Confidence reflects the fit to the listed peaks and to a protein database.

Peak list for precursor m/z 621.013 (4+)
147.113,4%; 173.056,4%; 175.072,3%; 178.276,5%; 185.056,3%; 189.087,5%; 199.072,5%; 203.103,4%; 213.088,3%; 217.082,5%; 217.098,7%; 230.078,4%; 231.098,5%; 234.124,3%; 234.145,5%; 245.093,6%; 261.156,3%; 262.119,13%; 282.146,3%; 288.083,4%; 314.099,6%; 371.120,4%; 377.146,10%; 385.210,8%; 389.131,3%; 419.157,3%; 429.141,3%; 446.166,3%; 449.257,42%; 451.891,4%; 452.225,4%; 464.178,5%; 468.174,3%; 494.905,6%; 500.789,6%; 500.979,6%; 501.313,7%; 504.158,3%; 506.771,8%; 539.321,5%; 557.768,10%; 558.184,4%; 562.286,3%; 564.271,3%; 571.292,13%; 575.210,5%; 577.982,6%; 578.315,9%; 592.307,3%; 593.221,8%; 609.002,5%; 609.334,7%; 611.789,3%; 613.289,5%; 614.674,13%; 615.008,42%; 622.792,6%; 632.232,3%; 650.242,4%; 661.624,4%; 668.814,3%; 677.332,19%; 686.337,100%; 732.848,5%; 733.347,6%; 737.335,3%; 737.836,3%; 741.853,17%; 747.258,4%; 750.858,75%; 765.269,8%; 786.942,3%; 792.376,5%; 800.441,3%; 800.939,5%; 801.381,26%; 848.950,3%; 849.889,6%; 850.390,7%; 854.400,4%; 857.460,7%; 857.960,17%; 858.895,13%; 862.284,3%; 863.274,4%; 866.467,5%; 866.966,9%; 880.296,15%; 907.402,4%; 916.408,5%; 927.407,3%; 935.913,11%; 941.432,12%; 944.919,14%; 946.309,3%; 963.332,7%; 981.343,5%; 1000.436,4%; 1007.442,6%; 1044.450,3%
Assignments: 147.11 y1 | 449.26 y6^2 | 506.77 y7^2 | 571.29 y8^2 | 686.34 y10^2 | 750.86 y11^2 | 801.38 y12^2 | 858.90 y13^2 | 916.41 y14^2 | 944.92 y15^2 | 262.12 b2 | 377.15 b3 | 464.18 b4 | 593.22 b5 | 650.24 b6 | 765.27 b7 | 880.30 b8 | 981.34 b9 | 562.29 y8-18^2 | 677.33 y10-18^2 | 741.85 y11-18^2 | 792.38 y12-18^2 | 849.89 y13-18^2 | 850.39 y13-17^2 | 907.40 y14-18^2 | 935.91 y15-18^2 | 1000.44 y16-18^2 | 1044.45 y17-17^2 | 245.09 b2-17 | 446.17 b4-18 | 575.21 b5-18 | 632.23 b6-18 | 747.26 b7-18 | 862.28 b8-18 | 863.27 b8-17 | 963.33 b9-18 | 234.12 a2 | 173.06 internal-GD | 189.09 internal-SE-28 | 199.07 internal-SE-18 | 203.10 internal-TE-28 | 213.09 internal-TE-18 | 217.08 internal-SE | 230.08 internal-ND | 231.10 internal-TE | 288.08 internal-GDD | 389.13 internal-DSEG
Peptide call: FNDSEGDDTEETEDYRQFRK (0.90)
Formula: C103H149N29O43
Calculated monoisotopic mass: 2480.0364 Da
Matched intensity: 63%
Backbone bonds with an ion: 13 of 19
From protein: Bcl-2-associated transcription factor 1 (BCLAF1, Q9NYF8)
Position in protein: 394-413
Organism: Homo sapiens
Measured neutral mass: 2480.023 Da
Residues the ladder does not order: F1-N2, E11-T12, Y15-R19

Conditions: The study covers Homo sapiens and Mus musculus. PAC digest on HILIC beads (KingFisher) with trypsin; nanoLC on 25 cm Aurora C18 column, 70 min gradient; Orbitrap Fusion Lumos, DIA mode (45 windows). Sample details: genotype: JMJD5 wild type. Digested with trypsin. Instrument and fragmentation method: Orbitrap Fusion Lumos, HCD.